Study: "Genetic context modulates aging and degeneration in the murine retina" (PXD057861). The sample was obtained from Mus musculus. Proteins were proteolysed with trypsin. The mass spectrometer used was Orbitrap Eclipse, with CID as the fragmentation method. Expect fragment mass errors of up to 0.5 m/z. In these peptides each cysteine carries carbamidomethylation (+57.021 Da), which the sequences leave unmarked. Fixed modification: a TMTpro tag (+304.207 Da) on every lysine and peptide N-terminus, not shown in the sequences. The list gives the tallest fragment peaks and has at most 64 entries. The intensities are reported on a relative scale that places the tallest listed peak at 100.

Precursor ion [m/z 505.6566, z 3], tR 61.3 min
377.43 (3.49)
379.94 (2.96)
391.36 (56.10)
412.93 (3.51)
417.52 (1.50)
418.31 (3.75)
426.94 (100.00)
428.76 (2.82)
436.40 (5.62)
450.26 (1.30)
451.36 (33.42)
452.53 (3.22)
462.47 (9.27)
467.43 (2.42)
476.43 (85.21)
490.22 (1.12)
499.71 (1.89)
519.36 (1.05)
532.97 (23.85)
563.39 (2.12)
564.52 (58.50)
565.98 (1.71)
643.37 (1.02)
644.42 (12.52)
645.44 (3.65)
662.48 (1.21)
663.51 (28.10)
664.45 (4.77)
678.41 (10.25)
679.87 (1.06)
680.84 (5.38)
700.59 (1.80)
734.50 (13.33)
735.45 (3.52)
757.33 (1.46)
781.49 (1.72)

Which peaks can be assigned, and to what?
- b4²⁺, 391.36
- b1, 418.31
- b5²⁺, 426.94
- y5²⁺, 436.40
- y1, 451.36
- y1 isotope, 452.53
- b6-H2O²⁺, 467.43
- b6²⁺, 476.43
- b7²⁺, 532.97
- y2, 564.52
- b3, 644.42
- y3, 663.51
- y3 isotope, 664.45
- y4, 734.50
- y4 isotope, 735.45
- b4, 781.49

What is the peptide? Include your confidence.
LPEHAVLK, 99%

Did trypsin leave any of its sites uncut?
Count: 0.

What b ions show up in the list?
b1, b3, b4, b5, b6 and b7.

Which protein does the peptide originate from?
Heterogeneous nuclear ribonucleoprotein U (Hnrnpu, Q8VEK3), residues 604 to 611.